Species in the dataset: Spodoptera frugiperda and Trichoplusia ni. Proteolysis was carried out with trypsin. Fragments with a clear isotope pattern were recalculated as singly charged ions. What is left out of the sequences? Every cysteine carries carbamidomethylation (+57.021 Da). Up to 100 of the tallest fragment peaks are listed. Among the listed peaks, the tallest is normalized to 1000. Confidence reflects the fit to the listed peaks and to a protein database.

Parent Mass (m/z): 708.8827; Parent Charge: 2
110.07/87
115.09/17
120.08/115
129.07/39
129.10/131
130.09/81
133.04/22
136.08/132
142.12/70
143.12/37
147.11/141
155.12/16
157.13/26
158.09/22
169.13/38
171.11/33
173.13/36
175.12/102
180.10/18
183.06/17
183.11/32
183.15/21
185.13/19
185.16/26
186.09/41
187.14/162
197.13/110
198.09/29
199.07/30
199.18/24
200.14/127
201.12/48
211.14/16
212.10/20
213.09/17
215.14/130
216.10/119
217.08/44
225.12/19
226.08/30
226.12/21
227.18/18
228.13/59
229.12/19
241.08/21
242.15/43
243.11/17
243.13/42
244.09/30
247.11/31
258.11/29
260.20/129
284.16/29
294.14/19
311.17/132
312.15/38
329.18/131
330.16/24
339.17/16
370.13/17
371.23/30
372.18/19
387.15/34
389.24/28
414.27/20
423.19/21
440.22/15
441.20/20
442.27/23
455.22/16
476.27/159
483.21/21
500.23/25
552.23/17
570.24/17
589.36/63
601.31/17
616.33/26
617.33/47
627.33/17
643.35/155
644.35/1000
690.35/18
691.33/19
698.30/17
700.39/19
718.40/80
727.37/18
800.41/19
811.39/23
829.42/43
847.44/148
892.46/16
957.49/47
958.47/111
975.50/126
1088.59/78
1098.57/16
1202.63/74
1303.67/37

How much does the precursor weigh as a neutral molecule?
First m/z − 1.00728, then × 2: 1415.751 Da.

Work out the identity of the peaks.
147.11 (y1 +K); 260.20 (y2 +L); 389.24 (y3 +E); 476.27 (y4 +S); 589.36 (y5 +I); 718.40 (y6 +E); 847.44 (y7 +E); 975.50 (y8 +Q); 1088.59 (y9 +L); 1202.63 (y10 +N); 1303.67 (y11 +T); 215.14 (b2 +IT); 329.18 (b3 +N); 442.27 (b4 +L); 129.10 (y1-H2O); 130.09 (y1-NH3); 371.23 (y3-H2O); 700.39 (y6-H2O); 829.42 (y7-H2O); 957.49 (y8-H2O); 958.47 (y8-NH3); 197.13 (b2-H2O); 311.17 (b3-H2O); 312.15 (b3-NH3); 811.39 (b7-NH3); 187.14 (a2); 414.27 (a4); 387.15 (internal QEE); 500.23 (internal LQEE)

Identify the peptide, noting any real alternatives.
ITNLQEEISELK
Confidence: 0.99

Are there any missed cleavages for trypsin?
Zero missed sites.

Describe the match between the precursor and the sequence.
By calculation the m/z is 708.8827, which means an error of +0.1 ppm.

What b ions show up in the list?
b2, b3 and b4.

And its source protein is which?
Protein Spindly (LOC118282287, A0A9R0DL84, Spodoptera frugiperda), residues 87 to 98 (other genes whose proteins hold it: 1).